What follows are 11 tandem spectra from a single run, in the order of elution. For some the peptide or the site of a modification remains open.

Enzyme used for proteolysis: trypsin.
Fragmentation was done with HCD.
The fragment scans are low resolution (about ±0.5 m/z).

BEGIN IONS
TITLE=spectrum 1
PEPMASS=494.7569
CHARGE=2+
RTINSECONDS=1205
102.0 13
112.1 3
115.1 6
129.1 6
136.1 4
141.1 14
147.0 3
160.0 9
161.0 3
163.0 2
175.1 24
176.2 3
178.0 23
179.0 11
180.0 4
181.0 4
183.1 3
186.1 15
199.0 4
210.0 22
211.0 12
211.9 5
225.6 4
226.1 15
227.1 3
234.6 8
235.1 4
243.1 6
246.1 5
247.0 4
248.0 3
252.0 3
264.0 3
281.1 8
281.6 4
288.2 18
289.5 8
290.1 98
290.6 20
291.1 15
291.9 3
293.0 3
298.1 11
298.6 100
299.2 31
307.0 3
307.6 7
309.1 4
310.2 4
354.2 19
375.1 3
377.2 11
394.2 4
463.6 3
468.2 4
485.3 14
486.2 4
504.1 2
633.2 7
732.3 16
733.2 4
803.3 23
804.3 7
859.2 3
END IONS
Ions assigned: no ion series assigned
Rank 1: no reliable match

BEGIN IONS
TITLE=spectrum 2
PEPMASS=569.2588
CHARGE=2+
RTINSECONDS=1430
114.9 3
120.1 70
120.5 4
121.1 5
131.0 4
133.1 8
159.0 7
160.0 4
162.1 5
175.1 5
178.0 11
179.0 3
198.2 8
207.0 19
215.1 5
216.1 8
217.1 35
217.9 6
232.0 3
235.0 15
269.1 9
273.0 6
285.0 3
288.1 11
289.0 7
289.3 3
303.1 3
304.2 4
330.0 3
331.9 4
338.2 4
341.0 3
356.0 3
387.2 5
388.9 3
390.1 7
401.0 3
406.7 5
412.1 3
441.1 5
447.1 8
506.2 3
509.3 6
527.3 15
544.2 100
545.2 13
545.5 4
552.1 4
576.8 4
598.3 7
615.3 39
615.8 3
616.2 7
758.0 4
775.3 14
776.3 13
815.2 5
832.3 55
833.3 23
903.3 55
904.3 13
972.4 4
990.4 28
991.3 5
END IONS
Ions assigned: y(1) = 175.1 | y(2) = 303.1 | y(3) = 390.1 | y(4) = 447.1 | y(5) = 544.2 | y(6) = 615.3 | y(7) = 775.3 | y(8) = 832.3 | y(9) = 903.3 | y(10) = 990.4 | b(2) = 235.0 | y(5)-NH3 = 527.3 | y(6)-NH3 = 598.3 | y(8)-NH3 = 815.2 | y(10)-H2O = 972.4 | b(2)-H2O = 217.1 | b(3)-H2O = 288.1 | a(2) = 207.0 | y(5) isotope = 545.2 | y(8) isotope = 833.3 | y(9) isotope = 904.3 | y(10) isotope = 991.3
Rank 1: FSAGC(+57.02)APGSQR
Estimated confidence: very strong, 99%
Mods: carbamidomethylation on C5 | Chemical formula: C46H72N16O16S | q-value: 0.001 | Termini: one end was not made by the enzyme

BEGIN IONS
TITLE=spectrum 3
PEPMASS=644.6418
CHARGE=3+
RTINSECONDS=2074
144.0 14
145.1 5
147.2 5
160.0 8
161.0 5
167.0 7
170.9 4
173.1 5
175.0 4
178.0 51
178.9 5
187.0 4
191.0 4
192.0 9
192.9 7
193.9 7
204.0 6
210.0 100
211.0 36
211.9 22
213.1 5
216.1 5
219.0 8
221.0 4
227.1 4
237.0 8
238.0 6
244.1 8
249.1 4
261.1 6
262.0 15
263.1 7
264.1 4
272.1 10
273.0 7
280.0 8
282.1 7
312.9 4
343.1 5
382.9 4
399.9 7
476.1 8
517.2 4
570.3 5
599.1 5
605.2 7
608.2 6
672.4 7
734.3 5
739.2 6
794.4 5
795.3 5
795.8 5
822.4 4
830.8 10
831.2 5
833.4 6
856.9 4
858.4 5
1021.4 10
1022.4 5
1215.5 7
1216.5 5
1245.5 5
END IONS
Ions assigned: y(1) = 147.2 | y(2) = 204.0 | y(3) = 261.1 | y(5) = 476.1 | y(6) = 605.2 | y(7) = 734.3 | y(8) = 833.4 | y(10) = 1021.4 | y(11) = 1215.5 | y(11)^2+ = 608.2 | y(12)^2+ = 672.4 | y(14)^2+ = 795.3 | y(15)^2+ = 830.8 | b(2) = 173.1 | b(3) = 272.1 | b(4) = 343.1 | y(2)-NH3 = 187.0 | a(3) or y(3)-NH3 = 244.1 | y(10) isotope = 1022.4 | y(11) isotope = 1216.5
Rank 1: GDVAFVQH(+57.02)STVEENTGGK
Estimated confidence: strong, 90%
Mods: carbamidomethylation on H8 | Chemical formula: C81H126N24O31 | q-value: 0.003

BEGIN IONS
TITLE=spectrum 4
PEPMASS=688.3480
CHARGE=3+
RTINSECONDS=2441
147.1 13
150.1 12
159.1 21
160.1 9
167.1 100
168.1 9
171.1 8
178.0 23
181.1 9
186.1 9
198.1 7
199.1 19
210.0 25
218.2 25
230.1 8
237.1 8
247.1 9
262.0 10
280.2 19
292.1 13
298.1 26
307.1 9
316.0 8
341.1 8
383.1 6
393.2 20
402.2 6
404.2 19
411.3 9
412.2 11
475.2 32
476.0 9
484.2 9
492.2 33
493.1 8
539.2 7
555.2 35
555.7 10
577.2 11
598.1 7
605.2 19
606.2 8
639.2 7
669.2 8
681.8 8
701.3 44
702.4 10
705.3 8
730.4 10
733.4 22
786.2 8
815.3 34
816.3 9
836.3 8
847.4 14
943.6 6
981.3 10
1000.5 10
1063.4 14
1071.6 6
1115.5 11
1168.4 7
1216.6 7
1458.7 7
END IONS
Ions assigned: y(1) = 147.1 | y(2) = 218.2 | y(3) = 404.2 | y(4) = 475.2 | y(6) = 701.3 | y(7) = 815.3 | y(8) = 943.6 | y(9) = 1000.5 | y(10) = 1115.5 | y(11) = 1216.6 | y(13) = 1458.7 | y(15)^2+ = 836.3 | b(2) = 292.1 | b(3) = 393.2 | b(4) = 492.2 | b(4)^2+ = 247.1 | b(5) = 605.2 | b(6) = 733.4 | b(7) = 847.4 | b(9) = 1063.4 | b(12)^2+ = 681.8 | a(1) = 167.1 | a(6) = 705.3 | W immonium = 159.1 | b(4) isotope = 493.1 | b(5) isotope = 606.2 | y(6) isotope = 702.4 | y(7) isotope = 816.3
Rank 1: H(+57.02)PTVLQNTDGKNPEAWAK
Estimated confidence: weak, 40%
Not ruled out: (+57.02)-HPTVLQNTDGKNPEAWAK [very weak, 30%]

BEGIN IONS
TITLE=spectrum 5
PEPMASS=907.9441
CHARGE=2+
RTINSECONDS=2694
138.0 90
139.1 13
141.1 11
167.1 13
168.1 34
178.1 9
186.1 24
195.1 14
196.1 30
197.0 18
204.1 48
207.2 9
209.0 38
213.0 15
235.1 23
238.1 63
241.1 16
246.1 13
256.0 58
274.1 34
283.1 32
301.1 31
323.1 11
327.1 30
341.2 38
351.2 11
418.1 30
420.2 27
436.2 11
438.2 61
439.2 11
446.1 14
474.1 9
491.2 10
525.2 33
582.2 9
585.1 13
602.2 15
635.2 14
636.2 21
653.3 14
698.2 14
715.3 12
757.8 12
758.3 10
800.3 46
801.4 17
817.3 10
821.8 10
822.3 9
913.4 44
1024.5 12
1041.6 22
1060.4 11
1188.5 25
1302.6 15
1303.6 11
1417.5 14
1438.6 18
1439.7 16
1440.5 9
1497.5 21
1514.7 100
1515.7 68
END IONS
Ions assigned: y(2) = 204.1 | y(3) = 341.2 | y(4) = 438.2 | y(5) = 525.2 | y(6) = 653.3 | y(7) = 800.3 | y(8) = 913.4 | y(9) = 1041.6 | y(10) = 1188.5 | y(11) = 1302.6 | y(12) = 1417.5 | y(13) = 1514.7 | y(13)^2+ = 757.8 | y(14)^2+ = 821.8 | b(2) = 301.1 | y(2)-H2O = 186.1 | y(3)-H2O = 323.1 | y(4)-H2O = 420.2 | y(6)-H2O = 635.2 | y(6)-NH3 = 636.2 | y(9)-NH3 = 1024.5 | b(2)-H2O = 283.1 | y(4) isotope = 439.2 | y(7) isotope = 801.4 | y(11) isotope = 1303.6 | y(13) isotope = 1515.7
Rank 1: (+57.02)-DKPDNFQLFQSPHGK
Estimated confidence: moderate, 65%
Not ruled out: D(+57.02)KPDNFQLFQSPHGK [very weak, 20%]

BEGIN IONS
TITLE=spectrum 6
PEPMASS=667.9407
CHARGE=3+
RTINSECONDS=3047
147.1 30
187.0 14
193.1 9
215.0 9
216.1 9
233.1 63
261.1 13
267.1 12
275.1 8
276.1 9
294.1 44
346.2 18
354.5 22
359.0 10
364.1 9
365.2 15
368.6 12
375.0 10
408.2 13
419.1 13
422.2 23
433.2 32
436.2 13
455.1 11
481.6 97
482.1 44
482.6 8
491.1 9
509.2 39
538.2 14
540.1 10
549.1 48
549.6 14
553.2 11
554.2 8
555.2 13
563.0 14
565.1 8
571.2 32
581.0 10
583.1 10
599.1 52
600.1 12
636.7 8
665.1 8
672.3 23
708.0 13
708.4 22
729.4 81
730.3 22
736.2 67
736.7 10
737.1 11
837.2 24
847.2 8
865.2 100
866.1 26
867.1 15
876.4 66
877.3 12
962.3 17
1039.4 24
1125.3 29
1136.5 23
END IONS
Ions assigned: y(1) = 147.1 | y(2) = 294.1 | y(3) = 365.2 | y(4) = 422.2 | y(5) = 509.2 | y(6) = 672.3 | y(7) = 729.4 | y(8) = 876.4 | y(9) = 1039.4 | y(10) = 1136.5 | b(2) = 275.1 | b(8)^2+ = 482.1 | y(2)-H2O = 276.1 | y(7) isotope = 730.3 | y(8) isotope = 877.3
Rank 1: (+43.01)-C(+57.02)AC(+57.02)SSQEPYFGYSGAFK
Estimated confidence: weak, 55%

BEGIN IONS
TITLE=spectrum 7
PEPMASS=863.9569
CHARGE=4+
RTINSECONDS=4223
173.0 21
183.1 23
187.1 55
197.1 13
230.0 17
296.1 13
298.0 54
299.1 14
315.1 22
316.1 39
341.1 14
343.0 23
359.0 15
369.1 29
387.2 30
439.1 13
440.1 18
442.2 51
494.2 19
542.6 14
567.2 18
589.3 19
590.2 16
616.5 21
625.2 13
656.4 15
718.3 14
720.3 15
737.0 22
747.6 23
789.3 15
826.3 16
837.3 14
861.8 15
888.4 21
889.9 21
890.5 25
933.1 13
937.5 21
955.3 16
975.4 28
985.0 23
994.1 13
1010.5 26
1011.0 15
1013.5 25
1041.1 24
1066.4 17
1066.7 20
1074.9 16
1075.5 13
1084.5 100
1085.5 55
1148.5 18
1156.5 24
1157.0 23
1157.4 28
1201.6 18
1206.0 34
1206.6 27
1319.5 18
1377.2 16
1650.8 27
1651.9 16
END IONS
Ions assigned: y(4) = 442.2 | y(5) = 589.3 | y(6) = 718.3 | y(7) = 789.3 | y(8) = 888.4 | y(10) = 1084.5 | y(13)^2+ = 720.3 | y(15) = 1650.8 | y(16)^2+ = 890.5 | y(18)^2+ = 975.4 | y(19)^2+ = 1010.5 | y(20)^2+ = 1074.9 | y(21)^2+ = 1156.5 | y(22)^2+ = 1206.0 | y(25)^2+ = 1319.5 | y(26)^2+ = 1377.2 | b(3) = 316.1 | b(4) = 387.2 | y(2)-H2O = 230.0 | y(17)-H2O^2+ = 937.5 | b(2)-H2O = 183.1 | b(3)-H2O = 298.0 | b(4)-H2O = 369.1 | a(2) = 173.0 | y(10) isotope = 1085.5 | y(15) isotope = 1651.9
Rank 1: EADAVTLDGGLVYEAGLKPNNLKPVVAEFHGTK
Estimated confidence: very strong, 99%
Mods: none | Chemical formula: C155H246N40O49 | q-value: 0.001 | Termini: one end was not made by the enzyme

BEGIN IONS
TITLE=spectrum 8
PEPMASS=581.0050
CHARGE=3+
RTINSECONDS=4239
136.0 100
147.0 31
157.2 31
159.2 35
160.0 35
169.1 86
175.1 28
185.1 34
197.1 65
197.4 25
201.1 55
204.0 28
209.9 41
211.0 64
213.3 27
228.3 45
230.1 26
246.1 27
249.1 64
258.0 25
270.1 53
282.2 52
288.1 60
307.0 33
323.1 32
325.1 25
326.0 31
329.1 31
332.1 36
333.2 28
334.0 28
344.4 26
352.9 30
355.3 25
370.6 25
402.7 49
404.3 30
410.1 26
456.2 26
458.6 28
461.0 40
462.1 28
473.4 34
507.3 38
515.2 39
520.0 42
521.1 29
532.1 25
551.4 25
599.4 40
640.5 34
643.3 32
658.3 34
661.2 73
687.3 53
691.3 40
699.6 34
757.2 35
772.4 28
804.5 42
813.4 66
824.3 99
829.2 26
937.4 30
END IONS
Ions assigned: y(1) = 175.1 | y(4) = 404.3 | y(5) = 532.1 | y(6) = 661.2 | y(7) = 824.3 | y(8) = 937.4 | b(2) = 169.1 | b(3) = 282.2 | b(4) = 410.1 | b(5) = 507.3 | b(7) = 691.3 | b(8) = 804.5 | b(8)^2+ = 402.7 | Y immonium = 136.0
Rank 1: PALKPLALLYEQAASR
Estimated confidence: very strong, 99%
Mods: none | Chemical formula: C80H133N21O22 | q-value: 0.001 | Termini: one end was not made by the enzyme

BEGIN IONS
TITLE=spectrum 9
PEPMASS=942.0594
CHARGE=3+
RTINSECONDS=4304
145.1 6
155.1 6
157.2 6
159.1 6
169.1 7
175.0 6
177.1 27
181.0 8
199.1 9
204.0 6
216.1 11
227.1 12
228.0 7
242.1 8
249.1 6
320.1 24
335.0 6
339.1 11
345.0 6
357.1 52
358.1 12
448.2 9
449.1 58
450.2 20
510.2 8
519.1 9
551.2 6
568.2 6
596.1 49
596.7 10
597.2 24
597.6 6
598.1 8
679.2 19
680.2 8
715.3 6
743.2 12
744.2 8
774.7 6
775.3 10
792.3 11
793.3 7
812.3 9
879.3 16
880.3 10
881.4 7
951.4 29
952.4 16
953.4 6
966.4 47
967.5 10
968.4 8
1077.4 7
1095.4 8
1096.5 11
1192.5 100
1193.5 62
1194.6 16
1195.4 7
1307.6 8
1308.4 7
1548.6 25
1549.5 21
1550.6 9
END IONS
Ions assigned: y(1) = 175.0 | y(2) = 335.0 | y(3) = 448.2 | y(4) = 519.1 | y(5) = 679.2 | y(6) = 792.3 | y(7) = 879.3 | y(8) = 966.4 | y(9) = 1095.4 | y(10) = 1192.5 | y(10)^2+ = 596.7 | y(11) = 1307.6 | y(14) = 1548.6 | y(14)^2+ = 774.7 | b(2) = 320.1 | b(3) = 449.1 | b(4) = 596.1 | b(5) = 743.2 | y(9)-H2O = 1077.4 | b(6)-H2O = 812.3 | a(1) = 177.1 | a(4) = 568.2 | a(5) = 715.3 | b(3) isotope = 450.2 | y(5) isotope = 680.2 | y(6) isotope = 793.3 | y(7) isotope = 880.3 | y(8) isotope = 967.5 | y(10) isotope = 1193.5 | y(11) isotope = 1308.4 | y(14) isotope = 1549.5
Rank 1: (+57.02)-FDEFFSQSC(+57.02)APGSDPESSLC(+57.02)ALC(+57.02)R
Estimated confidence: moderate, 75%

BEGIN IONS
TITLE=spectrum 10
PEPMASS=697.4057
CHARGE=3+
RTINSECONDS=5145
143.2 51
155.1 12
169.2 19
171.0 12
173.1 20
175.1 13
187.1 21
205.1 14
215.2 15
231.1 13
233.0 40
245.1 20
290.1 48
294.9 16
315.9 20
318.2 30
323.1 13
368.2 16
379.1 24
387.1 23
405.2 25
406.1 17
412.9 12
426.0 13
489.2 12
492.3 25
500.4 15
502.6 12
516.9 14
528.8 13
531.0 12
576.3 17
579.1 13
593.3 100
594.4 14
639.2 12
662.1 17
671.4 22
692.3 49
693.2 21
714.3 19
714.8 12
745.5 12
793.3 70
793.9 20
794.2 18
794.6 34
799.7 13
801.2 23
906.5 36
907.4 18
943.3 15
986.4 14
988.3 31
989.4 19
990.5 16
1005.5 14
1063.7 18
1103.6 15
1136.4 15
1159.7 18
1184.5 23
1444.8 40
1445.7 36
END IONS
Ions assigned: y(1) = 175.1 | y(3) = 379.1 | y(4) = 492.3 | y(5) = 593.3 | y(6) = 692.3 | y(7) = 793.3 | y(8) = 906.5 | y(9) = 1005.5 | y(11) = 1159.7 | y(14) = 1444.8 | b(1) = 171.0 | b(2) = 318.2 | b(3) = 405.2 | b(9) = 988.3 | b(11) = 1184.5 | y(5)-NH3 = 576.3 | b(3)-H2O = 387.1 | a(1) = 143.2 | a(2) = 290.1 | y(5) isotope = 594.4 | y(6) isotope = 693.2 | y(8) isotope = 907.4 | b(9) isotope = 989.4 | y(14) isotope = 1445.7
Rank 1: (+57.02)-LFSLKPTSGPVLTVTLFGR
Estimated confidence: moderate, 75%

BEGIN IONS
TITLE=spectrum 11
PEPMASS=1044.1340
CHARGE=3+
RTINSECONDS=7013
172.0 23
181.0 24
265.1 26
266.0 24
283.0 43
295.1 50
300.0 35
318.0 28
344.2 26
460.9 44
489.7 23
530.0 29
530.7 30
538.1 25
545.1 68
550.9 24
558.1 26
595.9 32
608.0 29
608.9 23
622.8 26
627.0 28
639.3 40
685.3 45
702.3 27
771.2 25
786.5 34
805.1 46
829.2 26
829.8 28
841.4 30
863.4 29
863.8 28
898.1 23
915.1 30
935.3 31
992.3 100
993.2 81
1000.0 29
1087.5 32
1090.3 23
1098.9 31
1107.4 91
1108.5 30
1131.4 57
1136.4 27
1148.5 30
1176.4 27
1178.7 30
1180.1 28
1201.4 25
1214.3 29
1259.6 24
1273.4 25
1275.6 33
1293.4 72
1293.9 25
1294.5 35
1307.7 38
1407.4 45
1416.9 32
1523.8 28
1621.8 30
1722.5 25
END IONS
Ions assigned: y(4) = 538.1 | y(5) = 685.3 | y(7) = 935.3 | y(8) = 992.3 | y(9) = 1107.4 | y(11) = 1293.4 | y(15) = 1722.5 | y(22)^2+ = 1259.6 | b(2) = 172.0 | b(3) = 300.0 | b(13) = 1407.4 | y(9)-NH3 = 1090.3 | b(3)-NH3 = 283.0 | a(8) = 829.2 | y(23)-NH3^2+ or y(23)-H2O^2+ = 1293.9 | y(8) isotope = 993.2 | y(9) isotope = 1108.5
Rank 1: NGQPESEDKYGTTTSQLDADGSYFLYSR isolated at M+1
Estimated confidence: moderate, 80%
Not ruled out: NGQPESEDKYGTTTSQ(+0.98)LDADGSYFLYSR [very weak, 5%]